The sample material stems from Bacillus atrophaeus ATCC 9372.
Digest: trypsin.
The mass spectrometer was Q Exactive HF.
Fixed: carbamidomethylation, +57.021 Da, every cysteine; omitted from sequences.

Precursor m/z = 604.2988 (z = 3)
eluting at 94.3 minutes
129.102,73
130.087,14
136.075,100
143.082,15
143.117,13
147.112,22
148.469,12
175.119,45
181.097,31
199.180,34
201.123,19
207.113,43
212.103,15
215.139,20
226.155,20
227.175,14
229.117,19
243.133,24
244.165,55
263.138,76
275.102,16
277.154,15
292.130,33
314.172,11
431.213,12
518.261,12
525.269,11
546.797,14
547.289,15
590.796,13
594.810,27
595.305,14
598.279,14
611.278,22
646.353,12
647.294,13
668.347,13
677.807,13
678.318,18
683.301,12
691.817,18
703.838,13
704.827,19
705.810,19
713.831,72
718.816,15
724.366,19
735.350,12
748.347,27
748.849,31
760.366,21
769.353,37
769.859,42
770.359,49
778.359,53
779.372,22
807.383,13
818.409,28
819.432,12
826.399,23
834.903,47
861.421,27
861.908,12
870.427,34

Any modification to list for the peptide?
None to report.

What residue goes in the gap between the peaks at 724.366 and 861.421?
The gap amounts to 137.055; the matching residue is histidine (H) at residue mass 137.059.

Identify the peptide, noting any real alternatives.
1. YQLLAETMHLSYADR | near certain, 99%

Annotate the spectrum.
175.119 y1+ +R, 181.097 y3++ +AD, 611.278 y5+ +SY, 724.366 y6+ +L, 861.421 y7+ +H, 431.213 y7++, 647.294 y11++, 703.838 y12++ +L, 292.130 b2+ +YQ, 819.432 b7+, 275.102 b2-NH3+, 314.172 int(LAE), 136.075 imm. Y